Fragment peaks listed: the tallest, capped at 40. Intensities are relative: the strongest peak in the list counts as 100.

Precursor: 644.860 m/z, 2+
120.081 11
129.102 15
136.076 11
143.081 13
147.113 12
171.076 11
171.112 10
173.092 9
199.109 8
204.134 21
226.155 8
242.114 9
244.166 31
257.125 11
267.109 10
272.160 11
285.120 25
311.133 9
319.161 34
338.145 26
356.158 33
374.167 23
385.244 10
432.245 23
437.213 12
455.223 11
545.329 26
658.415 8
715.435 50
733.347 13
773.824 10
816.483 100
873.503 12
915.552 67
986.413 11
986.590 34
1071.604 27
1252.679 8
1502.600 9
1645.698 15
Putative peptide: GGSTAVTGILIDGK [confident, 99%]
Chemical formula: C55H97N15O20; Monoisotopic mass: 1287.7034 Da; Matched intensity: 66%; Cleavages seen: 10 of 13; Observed mass: 1287.705 Da; Order not shown by the fragments: G1-T4
Fragment matches: y1-H2O at 129.10, y1 at 147.11, internal-AV at 171.11, internal-TA at 173.09, y2 at 204.13, internal-TAV at 272.16, b4-H2O at 285.12, y3 at 319.16, b5-H2O at 356.16, b5 at 374.17, internal-TGIL at 385.24, y4 at 432.25, b6-H2O at 455.22, y5 at 545.33, y6 at 658.42, y7 at 715.44, y8 at 816.48, y9 at 915.55, y10 at 986.59

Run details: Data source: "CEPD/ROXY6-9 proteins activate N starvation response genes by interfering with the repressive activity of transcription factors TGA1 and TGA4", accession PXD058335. Sample from Arabidopsis thaliana. Sample conditions: strain: Col-0; material: root; treatment: biotin 150 µM, 1 h; extract: streptavidin pull-down of biotinylated proteins. Peptides were produced with trypsin as the protease. Instrument = Q Exactive HF. Peaks come from MaxQuant's processed lists, in which most multiply charged fragments are given as 1+.